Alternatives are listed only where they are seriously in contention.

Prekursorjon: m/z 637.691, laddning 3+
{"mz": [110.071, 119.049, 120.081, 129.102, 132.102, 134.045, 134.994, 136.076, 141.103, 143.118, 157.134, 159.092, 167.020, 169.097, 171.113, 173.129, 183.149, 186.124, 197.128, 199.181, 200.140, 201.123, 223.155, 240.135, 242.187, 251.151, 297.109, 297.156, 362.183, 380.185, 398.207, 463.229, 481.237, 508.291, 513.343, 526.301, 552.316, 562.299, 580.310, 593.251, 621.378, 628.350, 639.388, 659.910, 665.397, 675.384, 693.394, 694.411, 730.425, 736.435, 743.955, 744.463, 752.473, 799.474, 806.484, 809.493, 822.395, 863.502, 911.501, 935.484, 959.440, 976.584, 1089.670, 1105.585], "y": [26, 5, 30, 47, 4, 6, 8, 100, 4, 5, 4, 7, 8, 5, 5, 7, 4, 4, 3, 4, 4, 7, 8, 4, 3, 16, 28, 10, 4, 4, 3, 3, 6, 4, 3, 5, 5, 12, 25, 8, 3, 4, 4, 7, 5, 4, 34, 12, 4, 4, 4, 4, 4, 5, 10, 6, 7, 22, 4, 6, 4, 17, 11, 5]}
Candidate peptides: {"HLETVILGLLKTPAQYD": "confident"}
PTMs: none
Chemical formula: C88H143N21O26
Monoisotopic mass: 1910.0513 Da
Backbone bonds with an ion: 12 of 16
Peak assignments:
y(1): 134.045
y(2): 297.109
y(7): 822.395
y(8): 935.484
y(10): 1105.585
b(2): 251.151
b(4): 481.237
b(5): 580.310
b(6): 693.394
b(7): 806.484
b(8): 863.502
b(9): 976.584
b(10): 1089.670
b(12)²⁺: 659.910
b(14)²⁺: 743.955
b(3)-H2O: 362.183
b(4)-H2O: 463.229
b(5)-H2O: 562.299
b(6)-H2O: 675.384
b(15)-NH3²⁺: 799.474
a(2): 223.155
a(5): 552.316
a(6): 665.397
internal PA-CO: 141.103
internal LG-CO: 143.118
internal PA: 169.097
internal LG: 171.113
internal TV-CO: 173.129
internal TV: 201.123
internal LK: 242.187
internal PAQ: 297.156
internal TPAQ: 398.207
imm. H: 110.071
imm. Y: 136.076
b(14)²⁺ 13C: 744.463

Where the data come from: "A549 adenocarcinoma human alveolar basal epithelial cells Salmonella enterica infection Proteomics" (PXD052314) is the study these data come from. The study covers Escherichia coli and Homo sapiens. Conditions of this sample: strain: A549; material: cells. The workflow contained no protease digestion step. Instrument = Orbitrap Exploris 480; fragmentation = HCD.